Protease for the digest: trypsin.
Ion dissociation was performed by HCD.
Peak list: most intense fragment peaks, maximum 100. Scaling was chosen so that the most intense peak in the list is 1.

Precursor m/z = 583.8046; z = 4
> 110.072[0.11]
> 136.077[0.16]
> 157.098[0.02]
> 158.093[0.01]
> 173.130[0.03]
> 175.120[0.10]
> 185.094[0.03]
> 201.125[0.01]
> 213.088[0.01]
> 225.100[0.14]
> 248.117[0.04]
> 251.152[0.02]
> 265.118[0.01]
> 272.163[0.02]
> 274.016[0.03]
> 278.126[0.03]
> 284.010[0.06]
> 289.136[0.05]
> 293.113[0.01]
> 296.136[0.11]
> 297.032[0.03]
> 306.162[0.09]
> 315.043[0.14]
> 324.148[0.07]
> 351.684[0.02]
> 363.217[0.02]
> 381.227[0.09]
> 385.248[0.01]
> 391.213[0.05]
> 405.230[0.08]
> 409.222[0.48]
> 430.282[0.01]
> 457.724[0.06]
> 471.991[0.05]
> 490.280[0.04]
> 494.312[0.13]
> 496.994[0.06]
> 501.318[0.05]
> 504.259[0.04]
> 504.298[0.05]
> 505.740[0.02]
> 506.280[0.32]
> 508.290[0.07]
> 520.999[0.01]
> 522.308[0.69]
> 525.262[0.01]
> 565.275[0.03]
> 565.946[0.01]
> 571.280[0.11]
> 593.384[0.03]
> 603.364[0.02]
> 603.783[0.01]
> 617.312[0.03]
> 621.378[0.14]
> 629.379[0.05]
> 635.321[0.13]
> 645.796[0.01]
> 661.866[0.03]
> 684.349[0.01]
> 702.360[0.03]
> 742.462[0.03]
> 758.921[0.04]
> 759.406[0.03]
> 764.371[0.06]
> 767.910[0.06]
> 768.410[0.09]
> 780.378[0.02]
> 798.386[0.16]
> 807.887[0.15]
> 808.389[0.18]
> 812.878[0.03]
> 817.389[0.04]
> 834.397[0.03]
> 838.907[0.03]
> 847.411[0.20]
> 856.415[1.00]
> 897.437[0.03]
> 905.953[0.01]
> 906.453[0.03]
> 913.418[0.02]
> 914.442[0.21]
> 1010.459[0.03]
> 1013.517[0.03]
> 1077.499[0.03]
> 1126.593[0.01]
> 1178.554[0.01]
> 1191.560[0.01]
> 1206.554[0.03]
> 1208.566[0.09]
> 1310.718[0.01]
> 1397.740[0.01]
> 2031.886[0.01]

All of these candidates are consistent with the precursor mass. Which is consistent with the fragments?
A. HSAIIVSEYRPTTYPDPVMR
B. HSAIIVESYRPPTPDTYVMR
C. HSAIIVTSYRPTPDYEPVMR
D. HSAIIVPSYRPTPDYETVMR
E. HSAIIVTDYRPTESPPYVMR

Option D. The matched b and y ions number 13 for A, 11 for B, 11 for C, 22 for D and 11 for E.

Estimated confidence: very strong
Marked peaks:
- 856.415: y14++
- 522.308: b5
- 409.222: b4
- 506.280: y4
- 847.411: y14-H2O++
- 808.389: y13++ iso1
- 136.077: imm Y
- 798.386: y6
- 807.887: y13++
- 225.100: b2
- 621.378: b6
- 635.321: y5
- 494.312: a5
- 571.280: y14+++
- 296.136: b3
- 110.072: imm H
- 175.120: y1
- 306.162: y2
- 381.227: a4
- 1208.566: y10
- 768.410: b14++ iso1
- 405.230: y3
- 767.910: b14++
- 764.371: y12++
- 391.213: b4-H2O
- 504.298: b5-H2O
- 289.136: y2-NH3
- 504.259: internal PSYR
- 173.130: internal TV-CO
- 185.094: internal PS
- 897.437: y15-NH3++
- 617.312: y5-H2O
- 593.384: a6
- 1010.459: y8
- 278.126: b3-H2O
- 702.360: internal PSYRPT
- 661.866: b12++
- 505.740: y8++
- 603.364: b6-H2O
- 913.418: y7
- 780.378: y6-H2O
- 157.098: internal PS-CO
- 272.163: internal SAI
- 213.088: internal PD
- 265.118: internal YE-CO
- 905.953: y15++
- 385.248: internal SAII
- 201.125: internal TV
- 293.113: internal YE
- 158.093: y1-NH3